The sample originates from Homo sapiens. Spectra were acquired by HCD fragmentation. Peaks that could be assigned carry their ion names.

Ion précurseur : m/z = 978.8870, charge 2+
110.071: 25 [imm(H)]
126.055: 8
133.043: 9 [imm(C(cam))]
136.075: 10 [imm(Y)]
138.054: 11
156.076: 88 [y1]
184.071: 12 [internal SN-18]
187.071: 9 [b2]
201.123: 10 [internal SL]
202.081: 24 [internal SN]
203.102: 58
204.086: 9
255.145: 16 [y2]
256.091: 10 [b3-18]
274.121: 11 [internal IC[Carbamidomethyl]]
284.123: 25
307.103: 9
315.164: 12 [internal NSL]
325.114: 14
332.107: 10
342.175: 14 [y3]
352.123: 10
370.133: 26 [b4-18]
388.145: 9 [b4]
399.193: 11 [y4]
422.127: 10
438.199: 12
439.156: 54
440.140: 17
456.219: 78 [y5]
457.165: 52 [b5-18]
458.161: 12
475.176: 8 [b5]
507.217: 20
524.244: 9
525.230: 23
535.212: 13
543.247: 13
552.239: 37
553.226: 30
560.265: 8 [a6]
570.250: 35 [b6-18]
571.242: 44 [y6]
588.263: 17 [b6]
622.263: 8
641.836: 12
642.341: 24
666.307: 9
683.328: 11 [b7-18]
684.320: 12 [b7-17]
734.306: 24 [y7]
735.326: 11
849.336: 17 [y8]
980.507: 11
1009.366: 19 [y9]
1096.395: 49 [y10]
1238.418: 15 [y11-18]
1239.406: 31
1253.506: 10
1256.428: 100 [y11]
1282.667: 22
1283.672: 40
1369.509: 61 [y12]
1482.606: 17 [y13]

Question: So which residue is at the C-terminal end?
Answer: H, that is, histidine.

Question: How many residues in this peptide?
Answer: A total of 18 residues.

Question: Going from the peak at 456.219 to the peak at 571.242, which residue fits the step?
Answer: The distance between the peaks is 115.023, which fits the residue mass of aspartate (D), 115.027.

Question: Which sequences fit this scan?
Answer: EGSNSLIC[Carbamidomethyl]SC[Carbamidomethyl]DYDGGSVH
P(correct): 0.99
Not ruled out: nothing close

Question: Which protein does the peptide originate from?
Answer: Pro-epidermal growth factor (EGF, P01133), residues 222 to 239.

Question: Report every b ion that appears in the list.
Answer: b2, b4, b5 and b6.

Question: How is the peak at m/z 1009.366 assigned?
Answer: The ion at m/z 1009.366 is y9, corresponding to the last 9 residues (CDYDGGSVH), charge 1+.